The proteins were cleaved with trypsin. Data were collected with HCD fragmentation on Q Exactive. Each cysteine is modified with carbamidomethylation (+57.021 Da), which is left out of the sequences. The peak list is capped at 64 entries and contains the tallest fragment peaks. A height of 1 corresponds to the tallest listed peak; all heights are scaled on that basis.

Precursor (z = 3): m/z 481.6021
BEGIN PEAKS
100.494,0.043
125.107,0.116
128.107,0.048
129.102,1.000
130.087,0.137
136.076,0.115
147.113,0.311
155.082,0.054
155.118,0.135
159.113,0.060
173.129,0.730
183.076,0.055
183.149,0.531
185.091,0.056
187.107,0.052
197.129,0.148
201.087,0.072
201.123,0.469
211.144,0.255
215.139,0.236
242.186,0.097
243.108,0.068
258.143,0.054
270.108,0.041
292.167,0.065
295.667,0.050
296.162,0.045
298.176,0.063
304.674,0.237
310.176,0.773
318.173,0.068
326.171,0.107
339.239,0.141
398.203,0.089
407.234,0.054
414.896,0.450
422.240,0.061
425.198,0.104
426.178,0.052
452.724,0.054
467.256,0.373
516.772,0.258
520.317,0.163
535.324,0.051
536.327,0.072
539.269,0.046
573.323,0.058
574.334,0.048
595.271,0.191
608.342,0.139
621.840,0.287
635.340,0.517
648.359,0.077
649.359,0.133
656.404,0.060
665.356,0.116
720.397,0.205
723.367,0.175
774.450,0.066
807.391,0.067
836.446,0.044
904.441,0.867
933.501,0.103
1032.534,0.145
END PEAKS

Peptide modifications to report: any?
Negative.

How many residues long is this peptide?
The peptide has 13 residues.

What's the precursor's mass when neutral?
The value is 1441.784 Da, the product of (m/z − 1.00728) and 3.

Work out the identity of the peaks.
y1-H2O (129.102) | y1-NH3 (130.087) | Imm-Y (136.076) | y1 (147.113) | int(PG) (155.082) | a2 (173.129) | int(PI-CO) (183.149) | int(SP) (185.091) | b2 (201.123) | int(PI) (211.144) | int(IK) (242.186) | int(PGD) (270.108) | y2-H2O (292.167) | b3 (298.176) | y2 (310.176) | y5²⁺ (318.173) | int(DPI) (326.171) | int(PIK) (339.239) | int(KPGD) (398.203) | y11³⁺ (414.896) | y8²⁺ (452.724) | y9²⁺ (516.772) | int(PGDPID) (595.271) | int(PIKPGD) (608.342) | y11²⁺ (621.840) | y5 (635.340) | y12²⁺ (665.356) | y7 (807.391) | y8 (904.441) | y9 (1032.534)

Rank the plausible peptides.
1) LSPIKPGDPIDYK [99%]